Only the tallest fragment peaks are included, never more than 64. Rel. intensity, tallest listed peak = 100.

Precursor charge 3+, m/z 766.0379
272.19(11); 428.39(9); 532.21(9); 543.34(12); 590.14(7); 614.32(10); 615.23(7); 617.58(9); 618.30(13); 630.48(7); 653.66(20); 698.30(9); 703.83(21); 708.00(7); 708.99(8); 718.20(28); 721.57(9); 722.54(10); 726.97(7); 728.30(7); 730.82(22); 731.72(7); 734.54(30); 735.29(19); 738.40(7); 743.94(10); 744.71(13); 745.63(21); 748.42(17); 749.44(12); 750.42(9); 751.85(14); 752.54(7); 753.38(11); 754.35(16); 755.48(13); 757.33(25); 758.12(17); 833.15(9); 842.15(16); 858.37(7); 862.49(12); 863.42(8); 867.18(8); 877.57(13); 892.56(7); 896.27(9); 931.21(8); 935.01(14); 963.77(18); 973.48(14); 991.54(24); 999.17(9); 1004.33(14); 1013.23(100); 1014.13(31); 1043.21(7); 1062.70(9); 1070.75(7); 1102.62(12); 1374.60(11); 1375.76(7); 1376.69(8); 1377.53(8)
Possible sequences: {"[+229.1629]-HLC[+125.0477]EPGADGAETFADGVPR": "firm, 99%"}
PTMs: a TMT 6/10/11-plex tag on the N-terminus and N-ethylmaleimide on C3 | Calculated monoisotopic mass: 2295.0793 Da | Backbone bonds with an ion: 7 of 18 | Neutral mass: 2295.092 Da | Residues the ladder does not order: H1-E4, P5-E11, T12-F13, P18-R19
Assigned peaks:
272.19	y2
428.39	y4
532.21	y10²⁺ or b7²⁺
543.34	y5
614.32	y6
653.66	y13²⁺ or b10²⁺
708.99	b11-H2O²⁺
718.20	b11²⁺
721.57	y15-H2O²⁺
730.82	y15²⁺
833.15	b13-H2O²⁺
842.15	b13²⁺
862.49	y8
863.42	y8 M+1
877.57	b14²⁺
935.01	b15²⁺
963.77	b16²⁺
973.48	b6-H2O or y9-H2O
991.54	y9 or b6
1013.23	b17²⁺
1062.70	y10 or b7

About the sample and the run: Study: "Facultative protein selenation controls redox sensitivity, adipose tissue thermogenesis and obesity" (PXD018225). Species sampled: Mus musculus. Digestion protease: trypsin. Recorded with CID fragmentation (instrument: LTQ Orbitrap Velos). Low-resolution MS/MS; allow 0.5 m/z on fragment masses.